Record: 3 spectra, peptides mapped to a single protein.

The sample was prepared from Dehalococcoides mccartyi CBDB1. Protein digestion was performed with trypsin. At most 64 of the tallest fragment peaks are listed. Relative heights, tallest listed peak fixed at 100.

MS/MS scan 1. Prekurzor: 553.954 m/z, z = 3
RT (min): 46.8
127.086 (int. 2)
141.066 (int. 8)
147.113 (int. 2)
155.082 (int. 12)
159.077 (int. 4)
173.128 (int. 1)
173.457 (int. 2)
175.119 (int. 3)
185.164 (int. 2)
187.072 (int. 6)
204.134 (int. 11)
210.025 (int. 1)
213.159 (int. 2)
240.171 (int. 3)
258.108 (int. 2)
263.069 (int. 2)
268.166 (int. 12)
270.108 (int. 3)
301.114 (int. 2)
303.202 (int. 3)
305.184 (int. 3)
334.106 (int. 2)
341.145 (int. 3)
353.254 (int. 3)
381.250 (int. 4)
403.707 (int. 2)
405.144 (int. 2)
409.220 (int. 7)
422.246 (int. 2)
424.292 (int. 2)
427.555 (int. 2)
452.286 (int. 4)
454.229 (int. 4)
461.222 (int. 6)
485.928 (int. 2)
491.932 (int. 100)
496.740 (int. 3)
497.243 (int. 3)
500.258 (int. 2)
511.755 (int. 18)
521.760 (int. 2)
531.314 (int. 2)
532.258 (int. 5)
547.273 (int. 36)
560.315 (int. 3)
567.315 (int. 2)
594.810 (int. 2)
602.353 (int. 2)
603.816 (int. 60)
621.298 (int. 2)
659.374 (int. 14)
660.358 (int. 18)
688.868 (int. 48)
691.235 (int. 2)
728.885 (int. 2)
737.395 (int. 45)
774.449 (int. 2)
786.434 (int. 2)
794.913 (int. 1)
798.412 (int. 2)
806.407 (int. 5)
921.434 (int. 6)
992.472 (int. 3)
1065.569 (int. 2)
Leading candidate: ADPGILAGTSRPDYAR [0.99]
What each peak is: 175.119 y1, 409.220 y3, 621.298 y5, 511.755 y9++, 547.273 y10++, 603.816 y11++, 660.358 y12++, 688.868 y13++, 737.395 y14++, 491.932 y14+++, 794.913 y15++, 187.072 b2, 341.145 b4, 454.229 b5, 567.315 b6, 594.810 y11-H2O++, 728.885 y14-NH3++, 159.077 a2, 127.086 PG-CO internal, 155.082 PG internal, 268.166 PGI internal, 270.108 DPG internal, 381.250 PGIL internal, 452.286 PGILA internal

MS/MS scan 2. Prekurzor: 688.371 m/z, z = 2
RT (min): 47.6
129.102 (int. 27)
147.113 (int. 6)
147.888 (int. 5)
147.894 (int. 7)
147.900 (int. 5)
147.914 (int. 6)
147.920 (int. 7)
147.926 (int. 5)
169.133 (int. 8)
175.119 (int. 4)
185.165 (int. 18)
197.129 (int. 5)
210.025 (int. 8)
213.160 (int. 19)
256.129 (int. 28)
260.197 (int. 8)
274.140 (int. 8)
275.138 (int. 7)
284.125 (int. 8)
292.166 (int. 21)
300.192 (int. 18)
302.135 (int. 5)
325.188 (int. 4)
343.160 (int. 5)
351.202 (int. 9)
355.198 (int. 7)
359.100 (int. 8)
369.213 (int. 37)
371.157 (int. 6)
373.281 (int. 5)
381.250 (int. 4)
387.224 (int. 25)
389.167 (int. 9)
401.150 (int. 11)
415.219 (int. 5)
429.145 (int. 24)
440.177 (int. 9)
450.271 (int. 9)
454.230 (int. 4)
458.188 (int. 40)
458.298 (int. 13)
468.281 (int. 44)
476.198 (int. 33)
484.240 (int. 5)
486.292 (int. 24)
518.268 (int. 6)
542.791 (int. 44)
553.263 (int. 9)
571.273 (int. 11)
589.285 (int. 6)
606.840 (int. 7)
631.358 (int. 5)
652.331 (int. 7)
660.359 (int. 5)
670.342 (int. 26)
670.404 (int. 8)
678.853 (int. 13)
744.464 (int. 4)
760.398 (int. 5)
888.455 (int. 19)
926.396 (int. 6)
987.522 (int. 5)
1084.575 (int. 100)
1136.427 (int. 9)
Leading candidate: YKPVQEIANASR [0.99]
What each peak is: 175.119 y1, 518.268 y5, 631.358 y6, 760.398 y7, 888.455 y8, 987.522 y9, 1084.575 y10, 542.791 y10++, 606.840 y11++, 292.166 b2, 275.138 b2-NH3, 325.188 PVQ internal, 454.230 PVQE internal

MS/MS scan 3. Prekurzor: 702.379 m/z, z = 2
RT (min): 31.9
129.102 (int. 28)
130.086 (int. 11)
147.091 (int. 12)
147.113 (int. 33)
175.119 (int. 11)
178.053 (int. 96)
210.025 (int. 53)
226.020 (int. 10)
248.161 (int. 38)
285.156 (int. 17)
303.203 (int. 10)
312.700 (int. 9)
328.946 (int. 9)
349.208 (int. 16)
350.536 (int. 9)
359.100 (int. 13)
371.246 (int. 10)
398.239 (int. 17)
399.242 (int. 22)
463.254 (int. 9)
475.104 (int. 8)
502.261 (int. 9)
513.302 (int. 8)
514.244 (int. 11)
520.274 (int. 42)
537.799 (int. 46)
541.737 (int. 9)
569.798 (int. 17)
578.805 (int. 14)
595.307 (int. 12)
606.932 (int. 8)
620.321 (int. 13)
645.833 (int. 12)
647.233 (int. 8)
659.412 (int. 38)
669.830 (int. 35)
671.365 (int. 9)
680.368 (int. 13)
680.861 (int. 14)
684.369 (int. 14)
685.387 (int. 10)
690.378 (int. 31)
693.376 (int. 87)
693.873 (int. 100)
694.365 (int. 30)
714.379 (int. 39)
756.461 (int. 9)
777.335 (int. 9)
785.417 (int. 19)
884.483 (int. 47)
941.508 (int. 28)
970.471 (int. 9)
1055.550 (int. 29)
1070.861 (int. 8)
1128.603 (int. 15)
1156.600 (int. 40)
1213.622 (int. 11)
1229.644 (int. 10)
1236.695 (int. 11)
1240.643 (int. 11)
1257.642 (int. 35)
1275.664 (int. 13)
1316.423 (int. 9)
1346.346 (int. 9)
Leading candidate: ITDRLDAVGNTTK [0.99]
What each peak is: 147.113 y1, 248.161 y2, 349.208 y3, 463.254 y4, 520.274 y5, 690.378 y7, 537.799 y10++, 595.307 y11++, 645.833 y12++, 714.379 b6, 785.417 b7, 884.483 b8, 941.508 b9, 1055.550 b10, 1156.600 b11, 578.805 b11++, 1257.642 b12, 129.102 y1-H2O, 130.086 y1-NH3, 502.261 y5-H2O, 569.798 b11-H2O++, 620.321 b12-H2O++, 1128.603 a11, 1229.644 a12, 693.376 precursor-H2O++, 693.873 precursor-NH3++

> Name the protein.
K(+)-insensitive pyrophosphate-energized proton pump (hppA, A0A916KMB5).

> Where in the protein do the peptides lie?
YKPVQEIANASR (360-371), ITDRLDAVGNTTK (463-475), ADPGILAGTSRPDYAR (559-574).

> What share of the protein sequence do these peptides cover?
They cover 6% of the protein, 41 of its 708 residues.